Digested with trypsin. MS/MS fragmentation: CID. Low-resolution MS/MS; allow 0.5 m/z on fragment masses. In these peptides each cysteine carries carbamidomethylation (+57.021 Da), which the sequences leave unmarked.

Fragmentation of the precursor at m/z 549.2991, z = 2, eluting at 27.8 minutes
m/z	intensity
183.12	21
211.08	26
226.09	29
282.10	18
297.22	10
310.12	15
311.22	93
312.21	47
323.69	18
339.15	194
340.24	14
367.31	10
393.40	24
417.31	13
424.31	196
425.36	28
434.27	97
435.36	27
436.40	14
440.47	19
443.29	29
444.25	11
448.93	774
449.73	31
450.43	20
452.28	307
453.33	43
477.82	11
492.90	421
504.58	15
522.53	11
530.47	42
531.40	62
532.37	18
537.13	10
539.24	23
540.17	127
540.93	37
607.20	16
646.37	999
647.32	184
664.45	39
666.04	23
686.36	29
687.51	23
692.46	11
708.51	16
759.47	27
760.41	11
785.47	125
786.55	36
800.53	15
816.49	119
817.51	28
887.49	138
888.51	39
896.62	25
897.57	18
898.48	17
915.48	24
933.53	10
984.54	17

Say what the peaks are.
434.27 (y4+), 646.37 (y6+), 759.47 (y7+), 816.49 (y8+), 887.49 (y9+), 492.90 (y10++), 211.08 (b2+), 339.15 (b4+), 452.28 (b5+), 664.45 (b7+), 531.40 (b6-H2O+), 183.12 (a2+), 311.22 (a4+), 424.31 (a5+), 540.17 (parent-H2O++), 435.36 (y4+ iso1), 453.33 (b5+ iso1), 532.37 (b6-H2O+ iso1), 647.32 (y6+ iso1), 760.41 (y7+ iso1), 817.51 (y8+ iso1), 888.51 (y9+ iso1)

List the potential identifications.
{"LPAGIPDGTTR": "confident"}

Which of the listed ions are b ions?
b2, b4, b5 and b7.

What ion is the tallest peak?
The peak at m/z 646.37 is the ion y6+, which here means the last 6 residues (PDGTTR), charge 1+.

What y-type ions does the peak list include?
y4, y6, y7, y8, y9 and y10.